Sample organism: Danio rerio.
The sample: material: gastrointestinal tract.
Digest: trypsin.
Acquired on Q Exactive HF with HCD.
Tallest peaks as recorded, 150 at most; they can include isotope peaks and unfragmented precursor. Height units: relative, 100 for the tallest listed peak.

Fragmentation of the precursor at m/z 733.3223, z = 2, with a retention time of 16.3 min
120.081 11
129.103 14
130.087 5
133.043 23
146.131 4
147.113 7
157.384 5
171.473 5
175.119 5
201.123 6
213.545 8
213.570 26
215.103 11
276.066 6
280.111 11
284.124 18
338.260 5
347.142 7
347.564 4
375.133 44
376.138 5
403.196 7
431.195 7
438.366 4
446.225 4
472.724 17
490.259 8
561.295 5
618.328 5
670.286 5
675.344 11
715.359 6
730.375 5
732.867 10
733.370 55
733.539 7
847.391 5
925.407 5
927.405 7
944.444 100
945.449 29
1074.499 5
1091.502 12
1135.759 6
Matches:
* VDC(cam)FPD(cam)GGASQQK (probable)
Chemical formula: C60H92N18O23S
Calculated mass: 1464.6303 Da
Mass error: -0.2 ppm
Cleavages seen: 9 of 12
Source protein: Sucrase-isomaltase, intestinal (si, A0AC58HWA7)
Position in protein: 62-74
Species: Danio rerio
Order not fixed by the main ion series: V1-D2, S10-Q12
Fragment annotation:
944.444  y9
375.133  b3
945.449  y9+i
133.043  imm(C(cam))
472.724  y9²⁺
129.103  y1-H2O
1091.502  y10
120.081  imm(F)
215.103  b2
675.344  y7
490.259  y4
347.142  a3
147.113  y1
927.405  y9-NH3
276.066  internal-DC(cam)
376.138  b3+i
847.391  y8
561.295  y5
130.087  y1-NH3
618.328  y6
1074.499  y10-NH3